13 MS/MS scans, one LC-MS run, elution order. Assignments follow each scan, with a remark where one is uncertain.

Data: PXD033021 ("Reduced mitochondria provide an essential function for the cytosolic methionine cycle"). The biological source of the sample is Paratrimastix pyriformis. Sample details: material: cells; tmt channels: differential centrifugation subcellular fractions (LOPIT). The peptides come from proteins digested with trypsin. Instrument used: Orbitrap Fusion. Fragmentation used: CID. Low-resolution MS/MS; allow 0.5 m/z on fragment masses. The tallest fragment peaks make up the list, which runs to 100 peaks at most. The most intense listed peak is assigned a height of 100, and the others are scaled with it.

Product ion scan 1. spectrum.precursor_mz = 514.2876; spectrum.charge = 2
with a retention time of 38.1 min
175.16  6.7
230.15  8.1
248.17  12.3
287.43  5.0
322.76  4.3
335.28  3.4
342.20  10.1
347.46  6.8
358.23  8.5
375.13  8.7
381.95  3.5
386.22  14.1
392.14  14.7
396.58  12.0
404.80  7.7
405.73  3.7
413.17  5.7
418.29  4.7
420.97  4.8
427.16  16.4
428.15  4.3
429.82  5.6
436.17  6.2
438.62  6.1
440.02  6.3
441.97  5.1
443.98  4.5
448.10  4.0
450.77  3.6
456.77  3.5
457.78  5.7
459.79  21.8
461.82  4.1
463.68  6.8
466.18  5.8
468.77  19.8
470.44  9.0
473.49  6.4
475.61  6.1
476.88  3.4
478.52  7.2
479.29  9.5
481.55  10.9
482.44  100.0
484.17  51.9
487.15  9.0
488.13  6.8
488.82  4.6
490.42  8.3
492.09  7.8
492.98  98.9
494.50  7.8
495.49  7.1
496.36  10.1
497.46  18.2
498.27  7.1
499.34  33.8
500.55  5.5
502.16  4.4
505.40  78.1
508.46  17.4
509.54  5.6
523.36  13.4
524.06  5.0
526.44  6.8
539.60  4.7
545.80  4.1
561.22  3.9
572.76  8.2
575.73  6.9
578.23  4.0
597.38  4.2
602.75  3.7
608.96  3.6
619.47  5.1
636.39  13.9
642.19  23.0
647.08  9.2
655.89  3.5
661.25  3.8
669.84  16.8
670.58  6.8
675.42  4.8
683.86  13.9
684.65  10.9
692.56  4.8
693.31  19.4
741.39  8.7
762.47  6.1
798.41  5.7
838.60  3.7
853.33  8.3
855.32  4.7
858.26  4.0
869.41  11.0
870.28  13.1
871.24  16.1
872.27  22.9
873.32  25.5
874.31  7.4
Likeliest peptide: (+229.16)-GVHLGC(+57.02)R
ID confidence: confident, 98%
Also possible: none in contention
Molecular formula: C40[13C]4H75N14[15N]O11S
Precursor error: +1.0 ppm
Bond coverage: 6 of 6
Protein match: Small ribosomal subunit protein uS2 (PAPYR_6278, A0ABQ8UFG5)
Labelled peaks: 175.16 [y1+], 358.23 [a2+], 375.13 [y3-NH3+], 386.22 [b2+], 392.14 [y3+], 523.36 [b3+], 636.39 [b4+], 642.19 [y5+], 675.42 [b5-H2O+], 693.31 [b5+], 741.39 [y6+], 853.33 [b6+]

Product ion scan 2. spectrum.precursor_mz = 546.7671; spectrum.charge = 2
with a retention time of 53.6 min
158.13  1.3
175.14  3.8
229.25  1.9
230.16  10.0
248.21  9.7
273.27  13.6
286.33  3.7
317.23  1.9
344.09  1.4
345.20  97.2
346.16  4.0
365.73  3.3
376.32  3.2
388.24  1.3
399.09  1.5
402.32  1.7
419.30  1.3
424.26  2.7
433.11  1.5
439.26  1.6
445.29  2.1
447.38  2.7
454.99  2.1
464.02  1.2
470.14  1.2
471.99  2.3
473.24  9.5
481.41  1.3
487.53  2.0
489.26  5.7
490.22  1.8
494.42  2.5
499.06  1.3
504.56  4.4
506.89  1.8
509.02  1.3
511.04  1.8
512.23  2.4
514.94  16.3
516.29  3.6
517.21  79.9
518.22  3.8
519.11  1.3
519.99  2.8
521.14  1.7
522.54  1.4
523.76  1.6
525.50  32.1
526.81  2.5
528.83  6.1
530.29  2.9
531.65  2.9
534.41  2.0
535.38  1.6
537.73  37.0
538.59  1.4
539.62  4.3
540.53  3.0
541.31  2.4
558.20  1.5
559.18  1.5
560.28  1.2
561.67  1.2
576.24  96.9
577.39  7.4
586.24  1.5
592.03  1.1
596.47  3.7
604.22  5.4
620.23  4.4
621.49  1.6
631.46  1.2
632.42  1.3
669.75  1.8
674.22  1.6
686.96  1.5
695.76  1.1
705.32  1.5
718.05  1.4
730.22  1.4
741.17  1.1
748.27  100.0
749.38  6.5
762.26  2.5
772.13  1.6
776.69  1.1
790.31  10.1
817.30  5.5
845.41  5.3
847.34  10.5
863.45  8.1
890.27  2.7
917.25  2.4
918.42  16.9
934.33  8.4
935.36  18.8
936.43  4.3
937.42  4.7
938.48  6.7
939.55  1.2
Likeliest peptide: (+229.16)-N(+0.98)GDSWGAR
ID confidence: confident, 99%
Also possible: none in contention
Molecular formula: C43[13C]4H70N13[15N]O16
Precursor error: -0.2 ppm
Bond coverage: 6 of 7
Protein match: Nucleolar and coiled-body phosphoprotein 1 (PAPYR_858, A0ABQ8USZ7)
Labelled peaks: 175.14 [y1+], 345.20 [b1+], 517.21 [b3+], 518.22 [b3+ isotope], 537.73 [precursor-H2O++], 576.24 [y5+], 577.39 [y5+ isotope], 604.22 [b4+], 748.27 [y7+], 749.38 [y7+ isotope], 790.31 [b5+], 847.34 [b6+], 918.42 [b7+]

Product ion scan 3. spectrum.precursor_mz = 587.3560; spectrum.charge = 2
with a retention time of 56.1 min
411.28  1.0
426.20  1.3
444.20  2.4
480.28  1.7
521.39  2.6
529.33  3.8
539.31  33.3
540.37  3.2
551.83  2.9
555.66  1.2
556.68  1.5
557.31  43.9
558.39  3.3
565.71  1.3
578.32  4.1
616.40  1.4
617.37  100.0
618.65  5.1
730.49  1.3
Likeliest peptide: LTQTIPSGK(+229.16)
ID confidence: likely, 80%
Also possible: other [unlikely, 20%]
Labelled peaks: 444.20 [b4+], 529.33 [a5+], 539.31 [b5-H2O+], 557.31 [b5+], 558.39 [b5+ isotope], 578.32 [precursor-H2O++], 617.37 [y4+]

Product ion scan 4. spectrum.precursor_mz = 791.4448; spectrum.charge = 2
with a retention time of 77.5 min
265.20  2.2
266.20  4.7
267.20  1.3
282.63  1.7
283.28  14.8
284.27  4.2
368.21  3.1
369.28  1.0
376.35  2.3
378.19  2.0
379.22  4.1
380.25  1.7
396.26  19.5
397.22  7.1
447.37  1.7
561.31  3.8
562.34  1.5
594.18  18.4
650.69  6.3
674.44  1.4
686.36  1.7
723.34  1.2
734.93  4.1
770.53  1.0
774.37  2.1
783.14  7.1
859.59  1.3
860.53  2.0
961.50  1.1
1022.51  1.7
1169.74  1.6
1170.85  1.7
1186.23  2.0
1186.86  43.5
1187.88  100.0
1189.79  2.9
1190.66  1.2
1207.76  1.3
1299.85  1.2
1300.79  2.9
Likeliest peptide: NPAIPETANLNAK(+229.16)
ID confidence: confident, 99%
Also possible: none in contention
Molecular formula: C66[13C]4H117N18[15N]O22
Precursor error: +1.6 ppm
Bond coverage: 5 of 12
Protein match: dihydropyrimidine dehydrogenase (NADP(+)) (PAPYR_2780, A0ABQ8UP25)
Labelled peaks: 265.20 [b3-H2O+], 266.20 [b3-NH3+], 283.28 [b3+], 368.21 [a4+], 376.35 [y1+], 378.19 [b4-H2O+], 379.22 [b4-NH3+], 396.26 [b4+], 397.22 [b4+ isotope], 447.37 [y2+], 561.31 [y3+], 562.34 [y3+ isotope], 594.18 [y9++], 650.69 [y10++], 1186.86 [y9+], 1189.79 [b12-NH3+], 1190.66 [b12-NH3+ isotope]

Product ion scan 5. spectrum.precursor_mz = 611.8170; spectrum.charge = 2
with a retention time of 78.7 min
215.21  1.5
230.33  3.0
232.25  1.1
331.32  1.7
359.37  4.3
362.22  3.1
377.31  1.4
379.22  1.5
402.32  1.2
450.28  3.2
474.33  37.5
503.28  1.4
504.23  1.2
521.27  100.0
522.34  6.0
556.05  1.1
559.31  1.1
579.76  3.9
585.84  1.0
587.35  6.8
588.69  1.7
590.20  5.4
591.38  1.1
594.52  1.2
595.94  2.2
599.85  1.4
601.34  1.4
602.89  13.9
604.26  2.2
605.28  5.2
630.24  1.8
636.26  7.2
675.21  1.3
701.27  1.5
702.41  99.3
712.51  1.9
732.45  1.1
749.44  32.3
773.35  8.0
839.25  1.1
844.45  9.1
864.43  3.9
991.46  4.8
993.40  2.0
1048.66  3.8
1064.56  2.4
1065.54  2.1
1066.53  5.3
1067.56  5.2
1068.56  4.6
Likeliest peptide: (+229.16)-EDLN(+0.98)AAFGR
ID confidence: confident, 99%
Also possible: none in contention
Molecular formula: C50[13C]4H84N13[15N]O18
Precursor error: +0.2 ppm
Bond coverage: 8 of 8
Protein match: Nucleolin S homeolog (PAPYR_8034, A0ABQ8UBH7)
Labelled peaks: 359.37 [b1+], 362.22 [y3-NH3+], 379.22 [y3+], 450.28 [y4+], 474.33 [b2+], 521.27 [y5+], 522.34 [y5+ isotope], 587.35 [b3+], 602.89 [precursor-H2O++], 636.26 [y6+], 702.41 [b4+], 749.44 [y7+], 773.35 [b5+], 844.45 [b6+], 864.43 [y8+], 991.46 [b7+], 1048.66 [b8+]

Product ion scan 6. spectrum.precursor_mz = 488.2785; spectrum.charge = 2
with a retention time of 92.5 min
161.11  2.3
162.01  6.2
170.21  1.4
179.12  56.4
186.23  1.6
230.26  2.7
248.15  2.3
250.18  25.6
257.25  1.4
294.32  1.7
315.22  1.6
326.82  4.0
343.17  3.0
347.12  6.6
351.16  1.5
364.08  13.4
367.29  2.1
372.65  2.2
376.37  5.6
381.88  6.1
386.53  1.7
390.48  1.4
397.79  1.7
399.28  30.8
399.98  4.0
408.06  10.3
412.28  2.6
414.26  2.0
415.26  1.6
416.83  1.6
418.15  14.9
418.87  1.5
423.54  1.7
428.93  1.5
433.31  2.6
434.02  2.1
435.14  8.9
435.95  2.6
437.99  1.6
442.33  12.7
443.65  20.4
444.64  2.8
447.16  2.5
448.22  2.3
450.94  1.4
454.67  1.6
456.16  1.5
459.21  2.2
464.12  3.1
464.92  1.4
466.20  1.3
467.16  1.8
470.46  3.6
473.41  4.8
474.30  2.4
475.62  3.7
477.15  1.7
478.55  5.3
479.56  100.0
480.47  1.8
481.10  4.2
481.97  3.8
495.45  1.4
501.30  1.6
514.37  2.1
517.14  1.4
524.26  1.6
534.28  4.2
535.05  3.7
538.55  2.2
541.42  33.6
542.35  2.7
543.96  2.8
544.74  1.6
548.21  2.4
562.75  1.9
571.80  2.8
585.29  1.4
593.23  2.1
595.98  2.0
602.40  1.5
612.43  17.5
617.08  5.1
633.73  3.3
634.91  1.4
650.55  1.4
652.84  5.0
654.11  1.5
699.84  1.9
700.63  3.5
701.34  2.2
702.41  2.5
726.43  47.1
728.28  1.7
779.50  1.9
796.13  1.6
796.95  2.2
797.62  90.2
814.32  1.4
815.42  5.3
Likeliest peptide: (+229.16)-LVVANAC(+57.02)
ID confidence: confident, 99%
Also possible: none in contention
Molecular formula: C39[13C]4H75N10[15N]O12S
Precursor error: +0.3 ppm
Bond coverage: 6 of 6
Protein match: Pyruvate:ferredoxin oxidoreductase (PAPYR_12211, A0ABQ8U3W5)
Labelled peaks: 161.11 [y1-H2O+], 179.12 [y1+], 250.18 [y2+], 343.17 [b1+], 347.12 [y3-NH3+], 364.08 [y3+], 418.15 [y4-NH3+], 435.14 [y4+], 435.95 [y4+ isotope], 442.33 [b2+], 479.56 [precursor-H2O++], 534.28 [y5+], 541.42 [b3+], 542.35 [b3+ isotope], 612.43 [b4+], 726.43 [b5+], 797.62 [b6+]

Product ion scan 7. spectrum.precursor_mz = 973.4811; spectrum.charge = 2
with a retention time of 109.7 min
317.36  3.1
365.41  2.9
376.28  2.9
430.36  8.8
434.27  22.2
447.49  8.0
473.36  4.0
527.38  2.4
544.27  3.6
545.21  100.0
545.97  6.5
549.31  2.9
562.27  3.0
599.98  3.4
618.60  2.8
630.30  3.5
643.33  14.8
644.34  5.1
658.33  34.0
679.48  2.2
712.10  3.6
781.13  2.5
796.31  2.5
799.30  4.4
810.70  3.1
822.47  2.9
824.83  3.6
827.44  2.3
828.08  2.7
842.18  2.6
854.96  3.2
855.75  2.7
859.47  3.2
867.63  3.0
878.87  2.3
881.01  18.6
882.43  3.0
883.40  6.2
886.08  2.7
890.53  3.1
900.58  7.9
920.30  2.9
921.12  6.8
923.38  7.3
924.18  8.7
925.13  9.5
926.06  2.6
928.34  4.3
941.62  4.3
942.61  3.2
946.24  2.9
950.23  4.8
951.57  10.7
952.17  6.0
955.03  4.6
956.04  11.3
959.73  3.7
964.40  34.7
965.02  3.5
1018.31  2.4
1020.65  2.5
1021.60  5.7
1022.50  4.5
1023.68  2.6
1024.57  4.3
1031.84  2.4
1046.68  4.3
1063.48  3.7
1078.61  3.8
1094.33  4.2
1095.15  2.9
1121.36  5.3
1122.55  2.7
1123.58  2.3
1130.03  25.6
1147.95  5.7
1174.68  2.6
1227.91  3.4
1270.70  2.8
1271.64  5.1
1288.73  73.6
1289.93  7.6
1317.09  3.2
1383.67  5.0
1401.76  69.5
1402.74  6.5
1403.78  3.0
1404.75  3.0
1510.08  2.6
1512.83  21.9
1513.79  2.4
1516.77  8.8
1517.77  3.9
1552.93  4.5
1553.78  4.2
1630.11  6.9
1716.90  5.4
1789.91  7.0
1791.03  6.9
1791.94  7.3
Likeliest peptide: (+229.16)-SLDLPQYTSYDVC(+57.02)R
ID confidence: confident, 99%
Also possible: none in contention
Molecular formula: C82[13C]4H133N20[15N]O28S
Precursor error: +1.1 ppm
Bond coverage: 8 of 13
Protein match: HECT E3 ubiquitin ligase (PAPYR_11101, A0ABQ8U8Q8)
Labelled peaks: 430.36 [b2+], 434.27 [y3+], 527.38 [b3-H2O+], 545.21 [b3+], 549.31 [y4+], 658.33 [b4+], 799.30 [y6+], 882.43 [y7-H2O+], 900.58 [y7+], 964.40 [precursor-H2O++], 1046.68 [b7+], 1063.48 [y8+], 1270.70 [y10-H2O+], 1271.64 [y10-NH3+], 1288.73 [y10+], 1289.93 [y10+ isotope], 1383.67 [y11-H2O+], 1401.76 [y11+], 1402.74 [y11+ isotope], 1512.83 [b11+], 1513.79 [b11+ isotope], 1516.77 [y12+], 1517.77 [y12+ isotope]

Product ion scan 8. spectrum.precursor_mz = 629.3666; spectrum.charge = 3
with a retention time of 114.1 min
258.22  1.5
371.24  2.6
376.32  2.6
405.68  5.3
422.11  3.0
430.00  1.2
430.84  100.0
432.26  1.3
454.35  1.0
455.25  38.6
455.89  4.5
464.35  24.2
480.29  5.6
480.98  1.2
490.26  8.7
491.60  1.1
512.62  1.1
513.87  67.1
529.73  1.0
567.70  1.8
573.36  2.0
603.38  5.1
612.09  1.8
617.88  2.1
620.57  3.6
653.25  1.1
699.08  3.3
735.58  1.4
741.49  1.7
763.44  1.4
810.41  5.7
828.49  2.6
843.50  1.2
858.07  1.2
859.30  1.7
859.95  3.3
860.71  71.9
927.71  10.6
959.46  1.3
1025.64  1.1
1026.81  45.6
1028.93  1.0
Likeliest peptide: (+229.16)-EITPASVVPC(+57.02)INK(+229.16)
ID confidence: confident, 99%
Also possible: none in contention
Molecular formula: C78[13C]8H146N18[15N]2O24S
Precursor error: +1.6 ppm
Bond coverage: 6 of 12
Protein match: Nucleoside diphosphate kinase (PAPYR_7437, A0ABQ8UFF2)
Labelled peaks: 376.32 [y1+], 405.68 [b6-H2O++], 430.84 [y5++], 455.25 [b7-H2O++], 464.35 [b7++], 480.29 [y6++], 490.26 [y2+], 513.87 [b8++], 603.38 [y3+], 810.41 [b6-H2O+], 828.49 [b6+], 860.71 [y5+], 927.71 [b7+], 1026.81 [b8+]

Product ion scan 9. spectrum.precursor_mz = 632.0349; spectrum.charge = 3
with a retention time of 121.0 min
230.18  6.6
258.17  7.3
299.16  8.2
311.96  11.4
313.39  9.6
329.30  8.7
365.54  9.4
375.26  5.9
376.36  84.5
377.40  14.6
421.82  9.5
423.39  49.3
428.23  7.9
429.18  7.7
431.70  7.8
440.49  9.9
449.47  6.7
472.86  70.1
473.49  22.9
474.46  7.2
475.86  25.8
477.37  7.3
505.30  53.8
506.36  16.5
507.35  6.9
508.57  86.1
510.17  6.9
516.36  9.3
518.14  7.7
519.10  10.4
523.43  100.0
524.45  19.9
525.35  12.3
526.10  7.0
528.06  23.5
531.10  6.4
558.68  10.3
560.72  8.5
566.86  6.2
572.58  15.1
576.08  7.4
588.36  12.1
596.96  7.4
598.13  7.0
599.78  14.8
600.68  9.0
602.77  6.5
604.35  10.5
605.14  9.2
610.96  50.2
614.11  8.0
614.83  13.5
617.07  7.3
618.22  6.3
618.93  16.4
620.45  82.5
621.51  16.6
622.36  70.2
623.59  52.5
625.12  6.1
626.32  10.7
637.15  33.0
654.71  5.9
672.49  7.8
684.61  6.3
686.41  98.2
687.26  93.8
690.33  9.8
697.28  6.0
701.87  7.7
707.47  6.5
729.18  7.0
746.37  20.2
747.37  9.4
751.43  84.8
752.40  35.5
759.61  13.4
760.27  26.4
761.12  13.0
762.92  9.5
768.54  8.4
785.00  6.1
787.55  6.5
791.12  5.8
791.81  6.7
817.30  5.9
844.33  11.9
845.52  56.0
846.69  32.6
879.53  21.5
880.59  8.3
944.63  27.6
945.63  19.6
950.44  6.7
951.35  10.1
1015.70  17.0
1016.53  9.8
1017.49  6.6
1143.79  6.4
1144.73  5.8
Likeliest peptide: (+229.16)-AAFLGGVVAQEVM(+15.99)K(+229.16)
ID confidence: confident, 99%
Also possible: none in contention
Molecular formula: C80[13C]8H146N18[15N]2O23S
Precursor error: +1.5 ppm
Bond coverage: 8 of 13
Protein match: Ubiquitin-activating enzyme E1 1 (PAPYR_214, A0ABQ8UWM5)
Labelled peaks: 311.96 [y3++], 376.36 [y1+], 377.40 [y1+ isotope], 423.39 [b7++], 440.49 [y5++], 472.86 [b8++], 475.86 [y6++], 505.30 [y2-H2O+], 506.36 [y2-H2O+ isotope], 508.57 [b9++], 516.36 [y7-H2O++], 523.43 [y2+], 524.45 [y2+ isotope], 572.58 [b10++], 622.36 [y3+], 626.32 [precursor-H2O+++], 637.15 [b11++], 686.41 [b12++], 746.37 [b6+], 747.37 [b6+ isotope], 751.43 [y4+], 752.40 [y4+ isotope], 760.27 [b13++], 845.52 [b7+], 846.69 [b7+ isotope], 879.53 [y5+], 880.59 [y5+ isotope], 944.63 [b8+], 945.63 [b8+ isotope], 1015.70 [b9+], 1016.53 [b9+ isotope], 1143.79 [b10+], 1144.73 [b10+ isotope]

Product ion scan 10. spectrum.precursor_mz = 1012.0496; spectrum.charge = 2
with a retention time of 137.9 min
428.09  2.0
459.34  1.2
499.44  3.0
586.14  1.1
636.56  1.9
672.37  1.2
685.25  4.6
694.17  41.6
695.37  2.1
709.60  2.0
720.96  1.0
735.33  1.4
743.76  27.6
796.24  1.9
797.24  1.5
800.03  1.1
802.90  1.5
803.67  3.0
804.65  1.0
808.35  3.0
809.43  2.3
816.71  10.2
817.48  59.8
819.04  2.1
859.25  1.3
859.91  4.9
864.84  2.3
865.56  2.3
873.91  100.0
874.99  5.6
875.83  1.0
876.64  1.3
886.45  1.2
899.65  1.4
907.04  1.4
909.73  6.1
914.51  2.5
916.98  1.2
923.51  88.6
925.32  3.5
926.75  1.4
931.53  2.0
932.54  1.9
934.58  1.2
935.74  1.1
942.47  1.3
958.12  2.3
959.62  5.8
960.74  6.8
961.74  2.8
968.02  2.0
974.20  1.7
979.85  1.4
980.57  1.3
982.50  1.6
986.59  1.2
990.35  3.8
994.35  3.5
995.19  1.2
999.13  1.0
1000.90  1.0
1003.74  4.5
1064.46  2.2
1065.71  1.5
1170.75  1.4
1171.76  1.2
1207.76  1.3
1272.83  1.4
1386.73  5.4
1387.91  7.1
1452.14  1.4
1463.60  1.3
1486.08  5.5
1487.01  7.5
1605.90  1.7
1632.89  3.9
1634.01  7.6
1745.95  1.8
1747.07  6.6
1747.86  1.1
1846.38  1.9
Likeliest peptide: (+229.16)-LRPLSYPNTDVFLVC(+57.02)
ID confidence: confident, 99%
Also possible: none in contention
Molecular formula: C90[13C]4H148N21[15N]O25S
Precursor error: +1.7 ppm
Bond coverage: 7 of 14
Protein match: Rho-related protein racB (PAPYR_7074, A0ABQ8UFD9)
Labelled peaks: 499.44 [b2+], 694.17 [b10++], 743.76 [b11++], 816.71 [b12++], 873.91 [b13++], 923.51 [b14++], 959.62 [b6+], 1064.46 [y9+], 1386.73 [b10+], 1486.08 [b11+], 1632.89 [b12+]

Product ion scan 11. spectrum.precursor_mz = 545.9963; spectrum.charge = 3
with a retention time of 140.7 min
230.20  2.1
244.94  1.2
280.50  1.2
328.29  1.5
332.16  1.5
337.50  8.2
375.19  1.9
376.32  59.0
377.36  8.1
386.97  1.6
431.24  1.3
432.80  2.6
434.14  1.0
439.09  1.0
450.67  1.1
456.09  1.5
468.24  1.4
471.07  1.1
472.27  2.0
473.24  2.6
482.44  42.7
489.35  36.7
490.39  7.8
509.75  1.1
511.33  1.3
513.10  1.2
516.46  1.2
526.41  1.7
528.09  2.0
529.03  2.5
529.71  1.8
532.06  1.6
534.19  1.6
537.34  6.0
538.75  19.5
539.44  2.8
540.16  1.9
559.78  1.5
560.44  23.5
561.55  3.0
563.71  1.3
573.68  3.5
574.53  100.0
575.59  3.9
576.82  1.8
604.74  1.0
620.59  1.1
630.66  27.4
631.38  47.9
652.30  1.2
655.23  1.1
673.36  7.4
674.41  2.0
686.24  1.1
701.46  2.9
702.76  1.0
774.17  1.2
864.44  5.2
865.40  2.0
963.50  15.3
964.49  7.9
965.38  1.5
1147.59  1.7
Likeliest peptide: (+229.16)-QN(+0.98)LDYVLALK(+229.16)
ID confidence: possible, 55%
Also possible: (+229.16)-Q(+0.98)NLDYVLALK(+229.16) [possible, 45%]
Localization is not certain.
Protein match: 40S ribosomal protein S9-2 (PAPYR_5108, A0ABQ8UIJ8)
Labelled peaks, taking the likeliest candidate: 337.50 [y4++], 376.32 [y1+], 377.36 [y1+ isotope], 432.80 [b5++], 473.24 [b2+], 482.44 [b6++], 489.35 [y2+], 490.39 [y2+ isotope], 538.75 [b7++], 560.44 [y3+], 561.55 [y3+ isotope], 574.53 [b8++], 630.66 [b9++ or y9-H2O++], 701.46 [b4+], 864.44 [b5+], 865.40 [b5+ isotope], 963.50 [b6+], 964.49 [b6+ isotope]

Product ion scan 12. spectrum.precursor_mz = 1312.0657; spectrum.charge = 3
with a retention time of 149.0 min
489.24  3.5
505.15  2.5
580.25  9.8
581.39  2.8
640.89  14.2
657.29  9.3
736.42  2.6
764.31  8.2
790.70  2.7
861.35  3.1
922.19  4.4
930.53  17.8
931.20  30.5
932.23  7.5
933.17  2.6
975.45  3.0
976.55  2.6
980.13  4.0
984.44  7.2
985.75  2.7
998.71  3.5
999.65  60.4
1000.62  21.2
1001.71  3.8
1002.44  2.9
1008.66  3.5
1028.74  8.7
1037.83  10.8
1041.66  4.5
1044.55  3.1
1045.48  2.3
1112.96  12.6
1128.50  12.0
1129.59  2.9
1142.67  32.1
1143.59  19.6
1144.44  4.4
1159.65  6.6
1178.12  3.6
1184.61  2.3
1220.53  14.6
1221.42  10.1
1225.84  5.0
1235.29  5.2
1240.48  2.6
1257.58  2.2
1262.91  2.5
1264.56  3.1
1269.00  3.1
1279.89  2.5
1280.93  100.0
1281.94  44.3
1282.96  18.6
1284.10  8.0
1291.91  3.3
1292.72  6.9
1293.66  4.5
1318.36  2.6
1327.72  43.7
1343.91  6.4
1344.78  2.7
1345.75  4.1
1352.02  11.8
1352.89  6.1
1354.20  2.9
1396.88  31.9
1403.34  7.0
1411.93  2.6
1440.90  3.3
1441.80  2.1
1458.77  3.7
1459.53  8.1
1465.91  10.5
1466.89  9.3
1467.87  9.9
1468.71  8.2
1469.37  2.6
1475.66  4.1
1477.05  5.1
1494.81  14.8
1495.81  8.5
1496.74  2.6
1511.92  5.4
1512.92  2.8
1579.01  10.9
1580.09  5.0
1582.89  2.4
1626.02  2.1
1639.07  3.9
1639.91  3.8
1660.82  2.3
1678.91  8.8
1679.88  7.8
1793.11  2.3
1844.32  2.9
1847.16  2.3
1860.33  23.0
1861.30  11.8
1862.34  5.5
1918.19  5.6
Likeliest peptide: (+229.16)-SATPAPTEGTPAPSPSPAAGVPAILNAPALPANLVEK(+229.16) picked at isotope +1
ID confidence: probable, 90%
Also possible: (+229.16)-SATPAPTEGTPAPSPSPAAGVPAILN(+0.98)APALPANLVEK(+229.16) [unlikely, 5%]
Either deamidation, or the instrument picked a heavier isotope.
Molecular formula: C171[13C]8H292N42[15N]2O54
Bond coverage: 13 of 36
Protein match: E3 ubiquitin-protein ligase HERC2 (PAPYR_6903, A0ABQ8UH86)
Labelled peaks, taking the likeliest candidate: 640.89 [y10++], 930.53 [y16++], 999.65 [y7+], 1000.62 [y7+ isotope], 1008.66 [y18++], 1028.74 [b21-H2O++], 1037.83 [b21++], 1041.66 [b9+], 1128.50 [y21++], 1142.67 [b10+], 1143.59 [b10+ isotope], 1220.53 [y23++], 1262.91 [y10-H2O+], 1280.93 [y10+], 1281.94 [y10+ isotope], 1291.91 [b26++], 1292.72 [b12-H2O+], 1293.66 [b12-H2O+ isotope], 1352.02 [y11+], 1352.89 [y11+ isotope], 1465.91 [y12+], 1466.89 [y12+ isotope], 1467.87 [b30++], 1494.81 [b14+], 1495.81 [b14+ isotope], 1579.01 [y13+], 1580.09 [y13+ isotope], 1639.07 [y32++], 1678.91 [b16+], 1679.88 [b16+ isotope], 1847.16 [b18+], 1860.33 [y16+], 1861.30 [y16+ isotope], 1918.19 [b19+]

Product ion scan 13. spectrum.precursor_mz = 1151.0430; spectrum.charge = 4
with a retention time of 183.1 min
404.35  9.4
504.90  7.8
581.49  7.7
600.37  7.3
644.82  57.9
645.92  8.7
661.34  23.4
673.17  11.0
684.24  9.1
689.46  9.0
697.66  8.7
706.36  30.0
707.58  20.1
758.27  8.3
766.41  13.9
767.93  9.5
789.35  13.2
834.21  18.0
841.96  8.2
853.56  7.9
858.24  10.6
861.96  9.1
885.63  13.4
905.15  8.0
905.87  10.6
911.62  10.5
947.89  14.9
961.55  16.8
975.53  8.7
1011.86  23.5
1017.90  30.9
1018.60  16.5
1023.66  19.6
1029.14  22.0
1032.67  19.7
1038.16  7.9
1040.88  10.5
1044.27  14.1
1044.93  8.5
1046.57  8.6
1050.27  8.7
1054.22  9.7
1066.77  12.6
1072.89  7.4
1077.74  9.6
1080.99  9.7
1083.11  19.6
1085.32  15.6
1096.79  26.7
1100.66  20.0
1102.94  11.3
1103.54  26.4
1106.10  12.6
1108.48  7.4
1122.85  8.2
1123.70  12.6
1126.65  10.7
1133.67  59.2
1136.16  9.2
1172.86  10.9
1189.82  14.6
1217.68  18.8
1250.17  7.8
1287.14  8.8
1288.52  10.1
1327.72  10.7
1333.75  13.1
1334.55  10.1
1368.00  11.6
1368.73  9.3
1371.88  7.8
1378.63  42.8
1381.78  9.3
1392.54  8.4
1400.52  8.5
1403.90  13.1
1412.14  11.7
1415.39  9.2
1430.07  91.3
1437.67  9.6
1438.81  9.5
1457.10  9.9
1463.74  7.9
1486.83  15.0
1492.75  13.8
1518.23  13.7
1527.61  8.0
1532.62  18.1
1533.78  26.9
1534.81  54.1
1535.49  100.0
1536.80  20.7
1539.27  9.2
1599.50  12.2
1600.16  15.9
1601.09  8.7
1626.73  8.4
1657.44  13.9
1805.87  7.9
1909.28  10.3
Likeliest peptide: (+229.16)-M(+15.99)TPAGEEAANADEPLPFDC(+57.02)DYEALAAILFQQAAQSNTTQR picked at isotope +1
ID confidence: probable, 85%
Also possible: other [unlikely, 15%]
Molecular formula: C194[13C]4H304N51[15N]O70S2
Bond coverage: 12 of 39
Protein match: Nucleolar protein NOP52/RRP1 (PAPYR_3521, A0ABQ8UQA2)
Labelled peaks: 404.35 [y3+], 644.82 [b11++], 706.36 [y6+], 961.55 [b7+], 1032.67 [b8+], 1103.54 [b9+], 1217.68 [b10+], 1250.17 [y22++], 1288.52 [b11+], 1430.07 [y25++], 1492.75 [y13+], 1532.62 [b13+], 1534.81 [y27++], 1599.50 [y28++]